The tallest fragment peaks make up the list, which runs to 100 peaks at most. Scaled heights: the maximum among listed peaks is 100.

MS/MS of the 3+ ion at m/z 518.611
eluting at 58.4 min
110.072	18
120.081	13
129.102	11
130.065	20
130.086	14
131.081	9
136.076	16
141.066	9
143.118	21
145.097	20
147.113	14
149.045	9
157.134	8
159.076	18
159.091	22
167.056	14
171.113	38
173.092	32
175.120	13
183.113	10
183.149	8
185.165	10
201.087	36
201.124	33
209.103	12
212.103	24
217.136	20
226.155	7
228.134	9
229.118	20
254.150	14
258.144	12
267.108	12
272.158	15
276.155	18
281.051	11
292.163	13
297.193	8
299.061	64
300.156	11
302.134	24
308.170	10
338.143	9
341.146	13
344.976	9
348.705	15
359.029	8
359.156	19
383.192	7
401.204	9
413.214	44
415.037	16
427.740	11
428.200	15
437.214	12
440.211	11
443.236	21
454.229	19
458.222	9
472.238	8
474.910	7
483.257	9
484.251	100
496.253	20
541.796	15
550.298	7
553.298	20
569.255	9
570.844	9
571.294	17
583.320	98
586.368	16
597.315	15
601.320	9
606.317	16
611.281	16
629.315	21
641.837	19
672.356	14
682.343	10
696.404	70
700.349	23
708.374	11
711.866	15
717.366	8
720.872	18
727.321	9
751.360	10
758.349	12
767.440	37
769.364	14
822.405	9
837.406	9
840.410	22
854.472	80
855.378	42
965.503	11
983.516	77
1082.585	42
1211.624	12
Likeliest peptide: LGTAEVESALVAHEK
Assignment confidence: 99%
Theoretical neutral mass: 1552.8097 Da
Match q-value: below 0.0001
Protein: Acetyl-coenzyme A synthetase (acs, A0ABX6EJQ9)
Neutral mass: 1552.811 Da
Stretches of unproven order: none
Interpreted peaks: 110.072 (H immonium) | 129.102 (y1-18) | 130.086 (y1-17) | 131.081 (int. GT-28) | 141.066 (int. GT-18) | 143.118 (a2) | 145.097 (int. TA-28) | 147.113 (y1) | 159.076 (int. GT) | 171.113 (b2) | 173.092 (int. TA) | 201.087 (int. AE) | 201.124 (int. EV-28) | 209.103 (int. AH) | 229.118 (int. EV) | 254.150 (b3-18) | 258.144 (y2-18) | 267.108 (int. HE) | 272.158 (b3) | 276.155 (y2) | 292.163 (y5^2) | 300.156 (int. AEV) | 302.134 (int. TAE) | 308.170 (int. VAH) | 338.143 (int. AHE) | 348.705 (y6^2) | 359.156 (int. GTAE) | 401.204 (int. TAEV) | 413.214 (y3) | 427.740 (y8^2) | 437.214 (int. VAHE) | 454.229 (b5-18) | 472.238 (b5) | 483.257 (y9-18^2) | 484.251 (y4) | 541.796 (y10^2) | 553.298 (b6-18) | 583.320 (y5) | 597.315 (y11-18^2) | 606.317 (y11^2) | 641.837 (y12^2) | 672.356 (a7) | 682.343 (b7-18) | 696.404 (y6) | 700.349 (b7) | 711.866 (y14-18^2) | 720.872 (y14^2) | 767.440 (y7) | 840.410 (b9-18) | 854.472 (y8) | 965.503 (y9-18) | 983.516 (y9) | 1082.585 (y10) | 1211.624 (y11)

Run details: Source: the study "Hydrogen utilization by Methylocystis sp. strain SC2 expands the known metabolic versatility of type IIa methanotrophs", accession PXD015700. Taxonomy: Methylocystis hydrogenophila. Sample conditions: strain: SC2; material: cells. Protease used: trypsin. Measured on Q Exactive.